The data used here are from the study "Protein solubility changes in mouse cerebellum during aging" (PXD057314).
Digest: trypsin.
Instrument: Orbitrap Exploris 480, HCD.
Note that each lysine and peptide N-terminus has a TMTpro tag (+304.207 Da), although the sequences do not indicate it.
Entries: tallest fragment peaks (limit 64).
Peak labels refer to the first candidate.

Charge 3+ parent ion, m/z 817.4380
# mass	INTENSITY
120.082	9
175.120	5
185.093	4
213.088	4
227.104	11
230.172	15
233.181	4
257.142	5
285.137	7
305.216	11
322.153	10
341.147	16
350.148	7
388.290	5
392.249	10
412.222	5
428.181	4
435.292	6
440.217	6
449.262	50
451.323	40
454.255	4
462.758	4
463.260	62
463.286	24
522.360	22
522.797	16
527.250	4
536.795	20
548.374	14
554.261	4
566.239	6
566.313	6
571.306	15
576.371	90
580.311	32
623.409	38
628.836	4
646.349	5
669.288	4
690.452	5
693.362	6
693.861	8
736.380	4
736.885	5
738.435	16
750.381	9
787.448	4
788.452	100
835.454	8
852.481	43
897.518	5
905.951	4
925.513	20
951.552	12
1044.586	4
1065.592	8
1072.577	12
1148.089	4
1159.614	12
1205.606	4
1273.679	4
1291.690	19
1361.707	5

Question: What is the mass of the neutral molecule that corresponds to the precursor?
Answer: Multiplying (m/z − 1.00728) by 3 gives a neutral mass of 2449.292 Da.

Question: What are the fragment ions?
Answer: 451.323: y(1)+ +K, 522.360: y(2)+ +A, 623.409: y(3)+ +T, 738.435: y(4)+ +D, 852.481: y(5)+ +N, 951.552: y(6)+ +V, 1065.592: y(7)+ +N, 1291.690: y(9)+ +PE, 646.349: y(9)++, 392.249: b(1)+ +S, 463.286: b(2)+ +A, 576.371: b(3)+ +L, 788.452: b(5)+ +PD, 925.513: b(6)+ +H, 463.260: b(6)++, 1072.577: b(7)+ +F, 536.795: b(7)++, 1159.614: b(8)+ +S, 580.311: b(8)++, 628.836: b(9)++ +P, 693.362: b(10)++ +E, 750.381: b(11)++ +N, 835.454: y(5)-NH3+, 1273.679: y(9)-H2O+, 1361.707: y(10)-NH3+, 454.255: b(6)-H2O++, 571.306: b(8)-H2O++, 435.292: a(2)+, 548.374: a(3)+, 897.518: a(6)+, 1044.586: a(7)+, 185.093: int SP, 213.088: int PD, 227.104: int PE, 257.142: int HF-CO, 285.137: int HF, 341.147: int PEN, 350.148: int PDH, 428.181: int SPEN, 440.217: int PENV, 554.261: int PENVN, 669.288: int PENVND, 120.082: immonium F, 305.216: intact tag, 693.861: b(10)++ M+1

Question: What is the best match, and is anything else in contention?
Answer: SALPDHFSPENVNDTAK
Match confidence: 99%